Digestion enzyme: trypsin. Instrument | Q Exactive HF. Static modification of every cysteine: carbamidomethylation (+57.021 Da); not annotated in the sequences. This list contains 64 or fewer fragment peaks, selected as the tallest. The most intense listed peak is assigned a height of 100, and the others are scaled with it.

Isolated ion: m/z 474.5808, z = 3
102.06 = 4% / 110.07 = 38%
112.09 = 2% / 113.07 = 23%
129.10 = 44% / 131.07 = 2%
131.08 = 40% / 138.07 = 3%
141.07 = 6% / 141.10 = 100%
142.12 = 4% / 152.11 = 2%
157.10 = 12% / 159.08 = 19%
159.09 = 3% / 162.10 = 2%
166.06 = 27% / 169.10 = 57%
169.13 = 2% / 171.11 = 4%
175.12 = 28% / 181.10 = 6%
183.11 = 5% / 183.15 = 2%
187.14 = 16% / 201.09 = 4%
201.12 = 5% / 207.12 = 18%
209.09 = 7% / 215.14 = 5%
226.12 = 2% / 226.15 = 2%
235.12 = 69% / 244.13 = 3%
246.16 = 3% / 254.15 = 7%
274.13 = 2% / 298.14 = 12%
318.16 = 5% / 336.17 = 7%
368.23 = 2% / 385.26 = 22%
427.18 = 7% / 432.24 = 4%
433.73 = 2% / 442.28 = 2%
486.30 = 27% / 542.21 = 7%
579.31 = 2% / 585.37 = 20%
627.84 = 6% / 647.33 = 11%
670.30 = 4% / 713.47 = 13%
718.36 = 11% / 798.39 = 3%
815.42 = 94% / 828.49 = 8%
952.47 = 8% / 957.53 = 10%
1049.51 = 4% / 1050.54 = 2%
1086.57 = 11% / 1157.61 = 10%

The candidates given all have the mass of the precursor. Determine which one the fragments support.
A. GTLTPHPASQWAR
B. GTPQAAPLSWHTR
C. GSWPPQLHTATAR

A = GTLTPHPASQWAR.

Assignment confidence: 0.99
Assigned peaks: {"110.07": "Imm-H", "112.09": "Imm-R-NH3", "131.08": "a2", "141.07": "b2-H2O", "159.08": "b2", "159.09": "Imm-W", "175.12": "y1", "246.16": "y2", "254.15": "b3-H2O", "318.16": "internal TPH-H2O", "336.17": "internal TPH", "432.24": "y3", "647.33": "y5", "718.36": "y6", "798.39": "y7-NH3", "815.42": "y7", "952.47": "y8"}